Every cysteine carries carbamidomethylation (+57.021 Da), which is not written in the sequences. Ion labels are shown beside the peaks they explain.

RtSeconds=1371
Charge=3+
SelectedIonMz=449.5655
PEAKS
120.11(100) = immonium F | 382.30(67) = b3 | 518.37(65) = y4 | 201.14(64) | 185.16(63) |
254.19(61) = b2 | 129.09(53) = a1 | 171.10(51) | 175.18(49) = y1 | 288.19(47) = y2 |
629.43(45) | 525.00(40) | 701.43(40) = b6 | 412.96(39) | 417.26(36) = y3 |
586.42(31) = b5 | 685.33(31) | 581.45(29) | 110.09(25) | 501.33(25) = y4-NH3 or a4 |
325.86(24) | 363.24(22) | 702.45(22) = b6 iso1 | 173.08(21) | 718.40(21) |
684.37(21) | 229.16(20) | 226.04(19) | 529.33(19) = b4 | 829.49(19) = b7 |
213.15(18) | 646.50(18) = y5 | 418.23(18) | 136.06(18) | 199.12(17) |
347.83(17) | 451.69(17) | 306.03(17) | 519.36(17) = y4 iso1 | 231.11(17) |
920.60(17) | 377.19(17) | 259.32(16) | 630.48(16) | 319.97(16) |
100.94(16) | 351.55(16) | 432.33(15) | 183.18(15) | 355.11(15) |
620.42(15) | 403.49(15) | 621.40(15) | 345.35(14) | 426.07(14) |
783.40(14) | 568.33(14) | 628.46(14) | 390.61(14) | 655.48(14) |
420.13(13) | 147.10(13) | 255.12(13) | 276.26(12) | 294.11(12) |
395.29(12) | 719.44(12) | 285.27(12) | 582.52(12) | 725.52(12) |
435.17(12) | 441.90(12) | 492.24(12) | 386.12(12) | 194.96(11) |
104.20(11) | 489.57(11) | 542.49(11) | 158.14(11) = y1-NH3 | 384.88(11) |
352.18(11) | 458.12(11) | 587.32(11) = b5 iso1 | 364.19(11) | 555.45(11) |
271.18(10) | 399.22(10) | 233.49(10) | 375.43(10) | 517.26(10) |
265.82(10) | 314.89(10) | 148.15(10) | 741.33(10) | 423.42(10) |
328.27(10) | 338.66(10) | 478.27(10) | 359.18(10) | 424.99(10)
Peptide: RPQFGDQTELR
Confidence: secure
Modified residues: none
Chemical formula: C57H91N19O19
Calculated mass: 1345.6739 Da
Backbone bonds with an ion: 9 of 10
Protein: Uncharacterized protein (TGME49_307020, A0A125YMY2)
Residues: 212-222
Taxon: Toxoplasma gondii
Observed mass: 1345.675 Da

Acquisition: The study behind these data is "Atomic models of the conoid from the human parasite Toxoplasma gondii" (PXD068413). Organism(s): Toxoplasma gondii. Enzyme used for proteolysis: trypsin. These spectra were measured on Orbitrap Eclipse. The fragment scans are low resolution (about ±0.5 m/z).